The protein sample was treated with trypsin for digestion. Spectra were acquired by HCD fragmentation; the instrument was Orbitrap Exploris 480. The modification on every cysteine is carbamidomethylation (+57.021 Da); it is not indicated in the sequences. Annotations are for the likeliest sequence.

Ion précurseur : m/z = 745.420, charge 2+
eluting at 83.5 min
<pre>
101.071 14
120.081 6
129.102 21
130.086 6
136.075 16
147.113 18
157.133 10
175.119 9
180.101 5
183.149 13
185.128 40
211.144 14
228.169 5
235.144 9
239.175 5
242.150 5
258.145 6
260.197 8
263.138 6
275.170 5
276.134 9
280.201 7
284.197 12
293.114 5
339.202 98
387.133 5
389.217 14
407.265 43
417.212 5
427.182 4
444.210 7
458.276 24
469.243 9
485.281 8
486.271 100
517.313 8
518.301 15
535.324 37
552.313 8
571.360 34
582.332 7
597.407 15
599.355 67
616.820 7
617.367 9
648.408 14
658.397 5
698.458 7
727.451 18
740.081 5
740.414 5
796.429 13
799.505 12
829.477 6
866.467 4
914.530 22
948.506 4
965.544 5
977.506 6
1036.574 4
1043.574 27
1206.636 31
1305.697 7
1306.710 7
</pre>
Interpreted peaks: 175.12 y1 +R, 597.41 y5, 698.46 y6 +T, 799.51 y7 +T, 914.53 y8 +D, 1043.57 y9 +E, 1206.64 y10 +Y, 1305.70 y11 +V, 185.13 b2 +IA, 284.20 b3 +V, 157.13 a2, 136.08 imm(Y), 1306.71 y11 iso1
Sequence: IAVYEDTTPLLVR
Posterior probability: 0.99
Modifications: none
Elemental formula: C68H112N16O21
Bonds covered: 8 of 12
Protein: Probable butyrate kinase (buk, A0A414L5J8)
Protein's organism: Bacteroides intestinalis
Neutral mass: 1488.825 Da